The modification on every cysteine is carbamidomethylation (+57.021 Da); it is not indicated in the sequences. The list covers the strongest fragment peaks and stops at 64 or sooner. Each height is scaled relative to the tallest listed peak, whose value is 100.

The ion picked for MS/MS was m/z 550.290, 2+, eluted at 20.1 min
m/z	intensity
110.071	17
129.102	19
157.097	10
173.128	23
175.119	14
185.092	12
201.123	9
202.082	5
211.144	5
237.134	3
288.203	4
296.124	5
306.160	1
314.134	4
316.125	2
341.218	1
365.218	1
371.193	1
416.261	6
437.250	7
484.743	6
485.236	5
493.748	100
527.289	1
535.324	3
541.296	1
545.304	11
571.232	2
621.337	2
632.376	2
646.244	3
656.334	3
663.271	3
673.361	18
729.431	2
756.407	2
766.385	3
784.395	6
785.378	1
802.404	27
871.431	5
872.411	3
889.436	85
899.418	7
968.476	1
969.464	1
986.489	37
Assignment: IPSEQEQLR - 99%
Backbone bonds with an ion: 8 of 8 | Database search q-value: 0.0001 | Source protein: Regulator of nonsense transcripts 1 (UPF1, Q92900) | Taxon: Homo sapiens | Measured neutral mass: 1098.565 Da | Order not fixed by the main ion series: none
Explained peaks: 175.119 y1 +R, 288.203 y2 +L, 416.261 y3 +Q, 545.304 y4 +E, 673.361 y5 +Q, 802.404 y6 +E, 889.436 y7 +S, 986.489 y8 +P, 493.748 y8++, 211.144 b2 +IP, 527.289 y4-H2O, 656.334 y5-NH3, 784.395 y6-H2O, 785.378 y6-NH3, 871.431 y7-H2O, 872.411 y7-NH3, 968.476 y8-H2O, 969.464 y8-NH3, 484.743 y8-H2O++, 485.236 y8-NH3++, 157.097 PS-CO internal, 185.092 PS internal, 296.124 PSE-H2O internal, 314.134 PSE internal, 371.193 EQL internal, 571.232 PSEQE internal

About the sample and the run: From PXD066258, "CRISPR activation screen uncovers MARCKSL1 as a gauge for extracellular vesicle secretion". The sample analysed here came from Homo sapiens. TurboID streptavidin pull-down gel bands; reduction, alkylation, in-gel trypsin digestion. The proteins were cleaved with trypsin. Method used for fragmentation: HCD.